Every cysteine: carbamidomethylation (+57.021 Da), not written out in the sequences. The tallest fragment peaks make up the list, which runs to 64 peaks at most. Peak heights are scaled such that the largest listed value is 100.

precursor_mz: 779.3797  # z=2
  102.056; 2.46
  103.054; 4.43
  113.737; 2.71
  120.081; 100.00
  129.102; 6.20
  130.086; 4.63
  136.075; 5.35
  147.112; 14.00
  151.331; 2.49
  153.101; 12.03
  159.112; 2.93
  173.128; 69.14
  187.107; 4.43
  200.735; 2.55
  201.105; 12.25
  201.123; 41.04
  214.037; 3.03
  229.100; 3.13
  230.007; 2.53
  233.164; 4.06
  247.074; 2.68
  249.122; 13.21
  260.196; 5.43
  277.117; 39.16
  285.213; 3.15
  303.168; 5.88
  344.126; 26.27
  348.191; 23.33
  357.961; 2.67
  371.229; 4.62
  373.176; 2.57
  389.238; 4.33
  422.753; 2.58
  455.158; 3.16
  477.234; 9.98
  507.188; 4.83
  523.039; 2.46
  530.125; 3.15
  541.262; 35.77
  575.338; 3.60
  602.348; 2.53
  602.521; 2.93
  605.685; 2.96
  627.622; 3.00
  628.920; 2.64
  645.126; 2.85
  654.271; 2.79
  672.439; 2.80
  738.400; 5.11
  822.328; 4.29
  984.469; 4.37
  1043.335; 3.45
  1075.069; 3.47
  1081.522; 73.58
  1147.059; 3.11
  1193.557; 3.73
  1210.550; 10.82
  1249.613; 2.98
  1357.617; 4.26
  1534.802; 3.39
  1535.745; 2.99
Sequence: SLFEPMDYSVEIK
Posterior probability: 99%
Elemental formula: C71H108N14O23S
Theoretical neutral mass: 1556.7432 Da
Mass error: +1.0 ppm
Explained intensity: 81%
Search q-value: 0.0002
Residues the ladder does not order: S1-L2, M6-D7, S9-V10
Explained peaks: 102.056 imm. E, 120.081 imm. F, 129.102 y1-H2O, 130.086 y1-NH3, 136.075 imm. Y, 147.112 y1, 159.112 int SV-CO, 173.128 a2, 187.107 int SV, 201.105 int PM-CO, 201.123 b2, 229.100 int PM, 247.074 int MD, 249.122 int FE-CO, 260.196 y2, 277.117 int FE, 344.126 int PMD, 348.191 b3, 371.229 y3-H2O, 389.238 y3, 477.234 b4, 507.188 int PMDY, 541.262 y9^2, 575.338 y5, 738.400 y6, 984.469 y8, 1081.522 y9, 1357.617 y11

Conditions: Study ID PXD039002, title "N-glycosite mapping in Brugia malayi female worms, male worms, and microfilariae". Organism: Brugia malayi. Recorded for this sample: material: whole worms; time: adult female; treatment: PNGase F deglycosylation in 18O water; extract: total tryptic peptides (no enrichment). Proteolytic enzyme: trypsin. These are HCD spectra acquired on Q Exactive.